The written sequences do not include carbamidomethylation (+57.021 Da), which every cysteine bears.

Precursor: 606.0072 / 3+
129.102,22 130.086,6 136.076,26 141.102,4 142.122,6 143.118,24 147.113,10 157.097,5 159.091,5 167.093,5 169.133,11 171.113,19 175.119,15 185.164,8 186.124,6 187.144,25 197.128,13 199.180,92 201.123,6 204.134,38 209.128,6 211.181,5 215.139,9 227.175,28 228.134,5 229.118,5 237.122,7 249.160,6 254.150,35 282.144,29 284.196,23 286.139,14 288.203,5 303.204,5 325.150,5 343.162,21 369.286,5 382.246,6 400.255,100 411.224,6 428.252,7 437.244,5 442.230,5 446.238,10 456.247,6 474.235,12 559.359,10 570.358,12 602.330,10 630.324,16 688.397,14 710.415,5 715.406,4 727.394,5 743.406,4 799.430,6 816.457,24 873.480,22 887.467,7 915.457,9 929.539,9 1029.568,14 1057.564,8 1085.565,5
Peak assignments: 136.076 [immonium Y] | 143.118 [a2] | 171.113 [b2] | 175.119 [y1] | 209.128 [y3 2+] | 288.203 [y2] | 437.244 [b7 2+] | 710.415 [b6] | 873.480 [b7] | 1029.568 [b8]
Putative peptide: GIFVHRYRDAIAEIR
Reliability: 98%
PTMs: none
Theoretical neutral mass: 1814.9904 Da
Precursor error: +5.2 ppm
Explained intensity: 16%
Cleavages seen: 7 of 14
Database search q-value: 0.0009
Protein match: Cohesin subunit SA-1 (STAG1, Q8WVM7)
Species: Homo sapiens
Observed mass: 1815.000 Da
Order not shown by the fragments: G1-I2, F3-R6, D9-A12

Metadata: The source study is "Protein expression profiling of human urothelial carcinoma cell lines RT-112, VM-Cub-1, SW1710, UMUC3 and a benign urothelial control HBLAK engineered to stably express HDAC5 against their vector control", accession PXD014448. The sample analysed here came from Homo sapiens. Sample conditions: strain: SW1710; material: cultured cells; genotype: empty vector control; health: urothelial carcinoma; medium: DMEM GlutaMAX with 10% fetal calf serum. Digestion protease: trypsin. Measured on Q Exactive (HCD).